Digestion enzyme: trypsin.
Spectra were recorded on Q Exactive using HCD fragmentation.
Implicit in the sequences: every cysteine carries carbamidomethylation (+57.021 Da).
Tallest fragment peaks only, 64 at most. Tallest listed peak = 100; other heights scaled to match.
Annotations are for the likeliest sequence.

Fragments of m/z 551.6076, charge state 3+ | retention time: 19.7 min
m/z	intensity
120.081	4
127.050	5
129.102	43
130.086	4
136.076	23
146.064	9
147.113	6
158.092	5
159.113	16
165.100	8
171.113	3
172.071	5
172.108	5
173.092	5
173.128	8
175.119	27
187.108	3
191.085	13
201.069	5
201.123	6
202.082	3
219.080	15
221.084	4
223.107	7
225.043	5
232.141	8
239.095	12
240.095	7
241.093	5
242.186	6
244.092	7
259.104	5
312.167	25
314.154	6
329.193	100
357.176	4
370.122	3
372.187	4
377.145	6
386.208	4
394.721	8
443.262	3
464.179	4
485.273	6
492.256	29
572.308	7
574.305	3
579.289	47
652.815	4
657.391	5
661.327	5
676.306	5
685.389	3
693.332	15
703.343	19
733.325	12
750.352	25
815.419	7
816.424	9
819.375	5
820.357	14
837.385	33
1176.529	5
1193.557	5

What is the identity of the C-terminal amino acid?
R (arginine).

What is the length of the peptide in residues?
15 residues long.

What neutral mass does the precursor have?
Taking the proton mass 1.00728 off the m/z and then multiplying by 3 gives 1651.801 Da.

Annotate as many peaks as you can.
ion	m/z
y1+	175.12
y2+	232.14
y3+	329.19
y3++	165.10
y4+	492.26
y5+	579.29
y6+	693.33
y7+	750.35
y8+	837.39
y11+	1193.56
y12++	661.33
b2+	219.08
b5+	574.31
b6+	703.34
b7+	816.42
y1-NH3+	158.09
y3-NH3+	312.17
y6-NH3+	676.31
y7-NH3+	733.33
y8-H2O+	819.38
y8-NH3+	820.36
y11-NH3+	1176.53
y12-NH3++	652.82
b2-H2O+	201.07
b3-H2O+	314.15
a2+	191.09
internal-GN	172.07
internal-SL-CO	173.13
internal-SL	201.12
internal-NS	202.08
internal-SGN-H2O	241.09
internal-LK	242.19
internal-NE	244.09
internal-SGN	259.10
internal-NEL	357.18
internal-KNE	372.19
internal-SLKN	443.26
internal-LKNE	485.27
immonium Y	136.08

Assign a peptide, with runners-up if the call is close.
MSLKNELSGNSYPGR
Assignment confidence: 99%

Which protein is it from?
Inosine monophosphate cyclohydrolase-like domain-containing protein (RIL182_03083, A0AAQ2Z8L9), residues 4 to 18 (shared; other genes: 1).